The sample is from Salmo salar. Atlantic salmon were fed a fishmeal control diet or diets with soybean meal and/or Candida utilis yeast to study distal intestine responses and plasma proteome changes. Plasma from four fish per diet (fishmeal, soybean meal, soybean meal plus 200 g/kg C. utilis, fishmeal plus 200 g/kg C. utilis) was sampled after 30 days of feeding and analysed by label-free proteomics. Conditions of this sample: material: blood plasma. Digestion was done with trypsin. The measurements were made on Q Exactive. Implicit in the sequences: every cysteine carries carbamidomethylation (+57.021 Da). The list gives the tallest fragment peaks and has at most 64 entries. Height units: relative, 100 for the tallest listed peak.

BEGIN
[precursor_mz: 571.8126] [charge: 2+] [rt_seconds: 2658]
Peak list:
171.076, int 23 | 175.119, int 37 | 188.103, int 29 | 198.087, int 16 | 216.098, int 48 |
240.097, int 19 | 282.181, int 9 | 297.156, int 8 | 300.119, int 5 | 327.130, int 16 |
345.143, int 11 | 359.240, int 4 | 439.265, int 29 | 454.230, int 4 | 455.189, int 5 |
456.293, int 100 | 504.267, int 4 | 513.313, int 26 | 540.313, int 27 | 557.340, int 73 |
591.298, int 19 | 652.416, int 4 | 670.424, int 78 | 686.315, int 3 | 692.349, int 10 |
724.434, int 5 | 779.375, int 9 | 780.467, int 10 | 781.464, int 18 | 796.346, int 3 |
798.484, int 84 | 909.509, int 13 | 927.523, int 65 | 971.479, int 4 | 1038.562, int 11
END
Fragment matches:
y1 +R	175.119
y3 +AI	359.240
y4 +P	456.293
y5 +T	557.340
y6 +L	670.424
y7 +Q	798.484
y8 +E	927.523
b2 +NT	216.098
b3 +E	345.143
y4-NH3	439.265
y5-NH3	540.313
y6-H2O	652.416
y7-H2O	780.467
y7-NH3	781.464
y8-H2O	909.509
b2-H2O	198.087
b3-H2O	327.130
b4-H2O	455.189
a2	188.103
internal PAI	282.181
Proposed sequence: NTEQLTPAIR (high, 99%)
Mods: none
Formula: C48H83N15O17
Precursor error: +1.3 ppm
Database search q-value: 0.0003
Neutral mass: 1141.611 Da